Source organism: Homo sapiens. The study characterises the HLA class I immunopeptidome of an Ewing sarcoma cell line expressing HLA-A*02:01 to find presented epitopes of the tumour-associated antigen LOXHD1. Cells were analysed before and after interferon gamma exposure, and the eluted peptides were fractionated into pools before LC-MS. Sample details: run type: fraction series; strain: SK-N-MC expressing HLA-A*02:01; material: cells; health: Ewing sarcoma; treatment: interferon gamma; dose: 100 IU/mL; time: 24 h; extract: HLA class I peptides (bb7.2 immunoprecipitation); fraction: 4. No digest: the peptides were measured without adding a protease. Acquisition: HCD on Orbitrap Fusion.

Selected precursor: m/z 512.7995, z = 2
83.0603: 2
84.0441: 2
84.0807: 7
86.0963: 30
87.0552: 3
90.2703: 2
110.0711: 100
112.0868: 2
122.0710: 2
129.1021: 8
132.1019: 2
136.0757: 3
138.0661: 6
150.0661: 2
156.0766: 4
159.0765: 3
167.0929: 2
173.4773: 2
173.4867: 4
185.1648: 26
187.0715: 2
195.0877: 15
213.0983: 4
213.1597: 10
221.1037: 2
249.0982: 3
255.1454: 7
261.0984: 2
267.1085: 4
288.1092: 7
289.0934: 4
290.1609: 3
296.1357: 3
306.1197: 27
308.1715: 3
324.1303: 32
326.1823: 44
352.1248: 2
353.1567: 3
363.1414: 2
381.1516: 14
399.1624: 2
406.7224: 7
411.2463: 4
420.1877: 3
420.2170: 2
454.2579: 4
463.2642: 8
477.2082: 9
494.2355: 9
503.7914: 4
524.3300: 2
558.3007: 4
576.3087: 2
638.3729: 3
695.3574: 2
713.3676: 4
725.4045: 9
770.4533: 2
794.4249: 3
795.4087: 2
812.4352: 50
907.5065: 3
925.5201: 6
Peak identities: y(2) at 255.1454, y(3) at 411.2463, y(4) at 524.3300, y(5) at 638.3729, y(6) at 725.4045, y(7) at 812.4352, y(7)^2 at 406.7224, y(8) at 925.5201, y(8)^2 at 463.2642, b(2) at 213.1597, b(7) at 770.4533, b(8) at 907.5065, b(8)^2 at 454.2579, y(7)-H2O at 794.4249, y(7)-NH3 at 795.4087, a(2) at 185.1648, precursor-H2O^2 at 503.7914, immonium L/I at 86.0963, immonium N at 87.0552, immonium H at 110.0711, immonium R-NH3 at 112.0868
Best hit: VLSSNLRHV (confidence 99%)
Chemical formula: C44H77N15O13; Mass error: +1.9 ppm; Share of listed intensity explained: 52%; Cleavages seen: 8 of 8; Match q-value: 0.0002; From protein: Anaphase-promoting complex subunit 4 (ANAPC4, Q9UJX5)